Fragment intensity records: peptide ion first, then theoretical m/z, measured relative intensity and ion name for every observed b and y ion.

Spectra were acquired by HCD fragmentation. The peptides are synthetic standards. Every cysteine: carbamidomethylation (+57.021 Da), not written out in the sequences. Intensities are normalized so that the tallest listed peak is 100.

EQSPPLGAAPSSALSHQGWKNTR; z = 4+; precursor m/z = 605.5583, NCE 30
(175.119 3) <y1>
(258.108 7) <b2>
(390.210 4) <y3>
(513.765 5) <y8²⁺>
(523.602 52) <y14³⁺>
(539.246 3) <b5>
(547.281 6) <y15³⁺>
(557.281 9) <y9²⁺>
(613.823 8) <y10²⁺>
(649.342 7) <y11²⁺>
(652.330 3) <b6>
(660.013 11) <y19³⁺>
(692.364 33) <y20³⁺>
(692.858 14) <y12²⁺>
(709.352 17) <b7>
(721.375 4) <y21³⁺>
(736.374 29) <y13²⁺>
(761.405 7) <y6>
(780.389 14) <b8>
(784.900 100) <y14²⁺>
(820.419 11) <y15²⁺>
(851.426 10) <b9>
(855.937 5) <y16²⁺>
(884.448 19) <y17²⁺>
(889.464 6) <y7>
(989.516 11) <y19²⁺>
(1113.555 5) <y9>

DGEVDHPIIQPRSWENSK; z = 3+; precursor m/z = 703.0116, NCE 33
(147.113 20) <y1>
(173.056 15) <b2>
(234.145 20) <y2>
(302.098 53) <b3>
(327.130 1) <b6²⁺>
(348.188 13) <y3>
(401.167 5) <b4>
(477.230 3) <y4>
(502.251 3) <y8²⁺>
(516.194 5) <b5>
(566.281 3) <y9²⁺>
(622.823 15) <y10²⁺>
(653.253 33) <b6>
(663.310 2) <y5>
(679.365 10) <y11²⁺>
(727.891 100) <y12²⁺>
(750.342 7) <y6>
(796.421 17) <y13²⁺>
(853.934 12) <y14²⁺>
(863.389 9) <b8>
(880.424 16) <b15²⁺>
(903.468 7) <y15²⁺>
(906.443 2) <y7>
(937.445 10) <b16²⁺>
(967.990 2) <y16²⁺>
(976.473 8) <b9>
(980.961 5) <b17²⁺>
(1003.496 25) <y8>
(1104.532 5) <b10>
(1131.554 12) <y9>
(1244.638 19) <y10>
(1357.722 5) <y11>
(1454.775 18) <y12>

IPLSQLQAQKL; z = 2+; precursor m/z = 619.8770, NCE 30
(211.144 27) <b2>
(260.197 22) <y2>
(324.228 5) <b3>
(459.293 10) <y4>
(539.319 12) <b5>
(554.330 12) <b10²⁺>
(563.335 100) <y10²⁺>
(587.351 8) <y5>
(652.403 8) <b6>
(700.435 8) <y6>
(780.461 8) <b7>
(828.494 12) <y7>
(851.499 5) <b8>
(915.526 35) <y8>
(979.557 8) <b9>
(1028.610 20) <y9>
(1125.663 15) <y10>

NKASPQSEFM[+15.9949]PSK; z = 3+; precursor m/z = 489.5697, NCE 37
(147.113 13) <y1>
(234.145 17) <y2>
(243.145 1) <b2>
(313.154 6) <y5²⁺>
(313.666 2) <b6²⁺>
(314.182 36) <b3>
(331.198 100) <y3>
(401.214 76) <b4>
(478.233 12) <y4>
(498.267 4) <b5>
(625.301 23) <y5>
(626.326 14) <b6>
(713.358 4) <b7>
(754.344 6) <y6>
(841.376 17) <y7>
(842.400 9) <b8>

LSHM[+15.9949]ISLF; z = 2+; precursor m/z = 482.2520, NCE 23
(166.086 100) <y1>
(201.123 13) <b2>
(279.170 21) <y2>
(343.171 10) <b6²⁺>
(399.713 9) <b7²⁺>
(485.218 7) <b4>
(598.302 20) <b5>
(685.334 45) <b6>
(798.418 47) <b7>

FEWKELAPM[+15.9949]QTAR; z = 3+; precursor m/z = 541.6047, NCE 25
(159.092 3) <immonium W>
(246.156 1) <y2>
(277.118 15) <b2>
(347.204 3) <y3>
(360.179 100) <y6²⁺>
(395.697 7) <y7²⁺>
(417.213 2) <b6²⁺>
(452.732 6) <b7²⁺>
(463.198 2) <b3>
(475.262 11) <y4>
(501.258 2) <b8²⁺>
(580.808 6) <y10²⁺>
(622.298 6) <y5>
(673.848 29) <y11²⁺>
(719.350 34) <y6>
(738.369 5) <y12²⁺>
(790.388 3) <y7>
(833.419 7) <b6>
(903.472 2) <y8>
(904.456 29) <b7>
(1032.514 2) <y9>

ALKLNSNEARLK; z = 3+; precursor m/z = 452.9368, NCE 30
(147.113 10) <y1>
(185.128 22) <b2>
(244.171 7) <y4²⁺>
(260.197 3) <y2>
(308.692 3) <y5²⁺>
(365.714 8) <y6²⁺>
(409.230 22) <y7²⁺>
(416.298 7) <y3>
(426.307 2) <b4>
(487.335 35) <y4>
(522.793 3) <y9²⁺>
(540.350 3) <b5>
(586.841 100) <y10²⁺>
(616.378 23) <y5>
(627.382 4) <b6>
(643.383 18) <y11²⁺>
(730.421 20) <y6>
(817.453 47) <y7>

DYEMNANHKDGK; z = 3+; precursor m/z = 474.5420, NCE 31
(147.113 10) <y1>
(204.134 87) <y2>
(279.098 45) <b2>
(292.661 4) <y5²⁺>
(319.161 32) <y3>
(349.683 4) <y6²⁺>
(385.201 13) <y7²⁺>
(408.140 10) <b3>
(442.223 48) <y8²⁺>
(447.256 24) <y4>
(507.743 93) <y9²⁺>
(572.264 100) <y10²⁺>
(584.315 27) <y5>
(653.796 5) <y11²⁺>
(698.358 31) <y6>
(769.395 30) <y7>
(883.438 40) <y8>
(1014.479 3) <y9>

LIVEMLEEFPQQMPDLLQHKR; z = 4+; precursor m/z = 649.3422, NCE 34
(175.119 29) <y1>
(227.175 45) <b2>
(303.214 7) <y2>
(326.244 8) <b3>
(341.211 6) <y5²⁺>
(397.753 23) <y6²⁺>
(440.273 24) <y3>
(455.286 22) <b4>
(497.601 63) <y12³⁺>
(503.793 50) <y8²⁺>
(546.624 5) <y13³⁺>
(568.331 37) <y4>
(569.313 26) <y9²⁺>
(586.327 28) <b5>
(633.343 16) <y10²⁺>
(681.415 20) <y5>
(697.372 11) <y11²⁺>
(699.411 14) <b6>
(745.898 100) <y12²⁺>
(794.500 28) <y6>
(819.433 16) <y13²⁺>
(828.454 14) <b7>
(883.954 4) <y14²⁺>
(909.526 12) <y7>
(948.475 7) <y15²⁺>
(957.496 13) <b8>
(1005.017 4) <y16²⁺>
(1006.579 98) <y8>
(1137.620 23) <y9>
(1201.617 3) <b10>
(1265.678 21) <y10>
(1393.737 4) <y11>
(1490.790 5) <y12>